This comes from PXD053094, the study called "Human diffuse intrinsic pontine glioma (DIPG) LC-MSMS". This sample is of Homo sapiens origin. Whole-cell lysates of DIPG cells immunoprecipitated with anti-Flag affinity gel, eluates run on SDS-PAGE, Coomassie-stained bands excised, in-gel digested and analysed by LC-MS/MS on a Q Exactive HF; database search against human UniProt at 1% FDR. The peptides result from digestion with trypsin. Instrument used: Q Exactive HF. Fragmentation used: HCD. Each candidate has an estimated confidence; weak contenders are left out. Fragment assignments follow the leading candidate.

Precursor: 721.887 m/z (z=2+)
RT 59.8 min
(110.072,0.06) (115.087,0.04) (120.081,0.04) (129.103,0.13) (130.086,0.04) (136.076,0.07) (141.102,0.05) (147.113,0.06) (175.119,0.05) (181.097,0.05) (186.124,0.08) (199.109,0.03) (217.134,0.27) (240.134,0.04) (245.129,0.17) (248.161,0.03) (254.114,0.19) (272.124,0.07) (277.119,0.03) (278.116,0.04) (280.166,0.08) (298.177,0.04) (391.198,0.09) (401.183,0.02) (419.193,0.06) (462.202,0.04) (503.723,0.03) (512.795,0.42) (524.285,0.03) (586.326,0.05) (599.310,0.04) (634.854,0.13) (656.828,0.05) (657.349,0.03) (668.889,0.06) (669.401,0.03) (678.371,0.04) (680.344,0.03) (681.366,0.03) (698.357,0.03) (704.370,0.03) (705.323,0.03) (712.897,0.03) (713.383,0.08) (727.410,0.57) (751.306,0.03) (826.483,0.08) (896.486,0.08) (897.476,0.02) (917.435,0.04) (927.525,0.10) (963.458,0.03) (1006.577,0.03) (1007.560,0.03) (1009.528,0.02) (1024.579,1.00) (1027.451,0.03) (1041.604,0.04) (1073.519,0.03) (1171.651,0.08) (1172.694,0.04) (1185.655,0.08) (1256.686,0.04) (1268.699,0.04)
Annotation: Imm-F at 120.081, y1-H2O at 129.103, y1-NH3 at 130.086, y1 at 147.113, internal-PT-H2O at 181.097, internal-PT at 199.109, internal-PF-CO at 217.134, internal-PF at 245.129, b3-H2O at 254.114, b3 at 272.124, internal-PTV-H2O at 280.166, internal-PTV at 298.177, a4 at 391.198, b4-H2O at 401.183, b4 at 419.193, y9++ at 512.795, y10++ at 586.326, y11++ at 634.854, y12++ at 678.371, b7-H2O at 698.357, y6 at 727.410, y7 at 826.483, y8 at 927.525, y9-H2O at 1006.577, y9-NH3 at 1007.560, y9 at 1024.579, y10 at 1171.651, y11 at 1268.699
Putative IDs: {"SSPFPTVPTRPEK": 0.99}
Mods: none; Molecular formula: C65H103N17O20; Share of listed intensity explained: 73%; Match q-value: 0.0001; From protein: GATA zinc finger domain-containing protein 1 (GATAD1, Q8WUU5); Location: 234-246; Organism: Homo sapiens; Order not shown by the fragments: P8-E12